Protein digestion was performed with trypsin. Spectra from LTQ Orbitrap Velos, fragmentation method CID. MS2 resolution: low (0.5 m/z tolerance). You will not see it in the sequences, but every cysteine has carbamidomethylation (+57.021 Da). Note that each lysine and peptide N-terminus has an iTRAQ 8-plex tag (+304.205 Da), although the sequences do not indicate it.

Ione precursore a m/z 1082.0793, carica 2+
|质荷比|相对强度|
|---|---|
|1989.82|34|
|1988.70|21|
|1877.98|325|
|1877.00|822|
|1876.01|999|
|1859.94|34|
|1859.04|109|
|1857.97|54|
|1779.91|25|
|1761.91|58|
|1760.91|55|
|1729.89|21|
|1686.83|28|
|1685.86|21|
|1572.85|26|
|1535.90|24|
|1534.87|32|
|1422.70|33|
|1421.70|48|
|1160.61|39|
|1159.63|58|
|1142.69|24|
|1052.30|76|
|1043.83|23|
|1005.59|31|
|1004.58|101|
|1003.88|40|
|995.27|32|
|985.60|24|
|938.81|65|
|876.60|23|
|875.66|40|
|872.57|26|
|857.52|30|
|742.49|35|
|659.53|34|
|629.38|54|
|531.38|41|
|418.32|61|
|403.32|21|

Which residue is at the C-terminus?
Arginine (R).

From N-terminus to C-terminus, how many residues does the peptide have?
Length: 16 residues.

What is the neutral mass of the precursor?
From (m/z − 1.00728) × 2 we get 2162.144 Da.

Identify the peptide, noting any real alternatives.
LLQSEESSSRLPEDIR (prob. 99%)

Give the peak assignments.
403.32 y3 | 418.32 b1 | 531.38 b2 | 629.38 y5 | 659.53 b3 | 742.49 y6 | 857.52 b5-H2O | 875.66 b5 | 876.60 b5 M+1 | 985.60 y8 | 1004.58 b6 | 1005.59 b6 M+1 | 1142.69 y10-NH3 | 1159.63 y10 | 1421.70 b10 | 1422.70 b10 M+1 | 1534.87 b11 | 1535.90 b11 M+1 | 1760.91 b13 | 1761.91 b13 M+1 | 1857.97 b14-H2O | 1859.04 b14-NH3 | 1859.94 b14-NH3 M+1 | 1876.01 b14 | 1877.00 b14 M+1